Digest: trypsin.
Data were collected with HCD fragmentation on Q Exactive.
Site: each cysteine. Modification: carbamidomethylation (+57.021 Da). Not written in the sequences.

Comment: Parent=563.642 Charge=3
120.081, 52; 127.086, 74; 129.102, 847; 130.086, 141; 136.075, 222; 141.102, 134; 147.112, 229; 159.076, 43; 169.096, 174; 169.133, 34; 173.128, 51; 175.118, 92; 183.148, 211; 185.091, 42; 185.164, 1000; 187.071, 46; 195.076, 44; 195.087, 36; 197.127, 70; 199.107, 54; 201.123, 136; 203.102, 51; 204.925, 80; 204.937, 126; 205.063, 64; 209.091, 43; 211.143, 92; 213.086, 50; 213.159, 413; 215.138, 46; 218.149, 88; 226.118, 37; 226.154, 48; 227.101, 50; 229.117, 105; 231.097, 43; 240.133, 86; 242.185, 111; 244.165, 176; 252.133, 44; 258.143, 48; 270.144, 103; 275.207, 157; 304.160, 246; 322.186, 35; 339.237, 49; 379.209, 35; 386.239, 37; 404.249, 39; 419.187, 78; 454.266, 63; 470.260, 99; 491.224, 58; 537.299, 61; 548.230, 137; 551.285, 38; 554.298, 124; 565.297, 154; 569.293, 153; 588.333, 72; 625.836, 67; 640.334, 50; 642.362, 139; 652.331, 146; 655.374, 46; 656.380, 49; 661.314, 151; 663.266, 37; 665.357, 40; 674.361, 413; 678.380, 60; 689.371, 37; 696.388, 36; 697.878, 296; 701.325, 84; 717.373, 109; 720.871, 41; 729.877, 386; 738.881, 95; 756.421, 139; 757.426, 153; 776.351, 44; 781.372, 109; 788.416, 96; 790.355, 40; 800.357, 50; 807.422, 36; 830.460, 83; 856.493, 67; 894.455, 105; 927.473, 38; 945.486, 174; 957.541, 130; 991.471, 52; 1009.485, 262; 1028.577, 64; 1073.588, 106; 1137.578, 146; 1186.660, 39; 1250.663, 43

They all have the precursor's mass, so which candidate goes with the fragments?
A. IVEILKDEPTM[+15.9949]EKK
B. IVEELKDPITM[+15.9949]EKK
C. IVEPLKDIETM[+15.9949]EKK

C = IVEPLKDIETM[+15.9949]EKK. Totals of matched b and y ions: 9 for A, 9 for B and 16 for C.

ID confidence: 99%
Matched peaks:
ion	m/z
a2	185.164
y1-H2O	129.102
y11^2	674.361
b2	213.159
y12-H2O^2	729.877
y8	1009.485
y1	147.112
y8-CH4SO	945.486
y2	275.207
y9^2	569.293
y9	1137.578
y5	652.331
y1-NH3	130.086
y11-CH4SO^2	642.362
y13-CH4SO^2	756.421
y6	781.372
y6-CH4SO	717.373
y7	894.455
y13^2	788.416
y12^2	738.881
y7-CH4SO	830.460
y5-CH4SO	588.333
y10^2	625.836
internal PLKD	454.266
y8-H2O	991.471
internal PLK	339.237
y10	1250.663
y11-H2O^2	665.357
y10-CH4SO	1186.660
y3	404.249
y4	551.285
y3-H2O	386.239
internal PLKDIE	696.388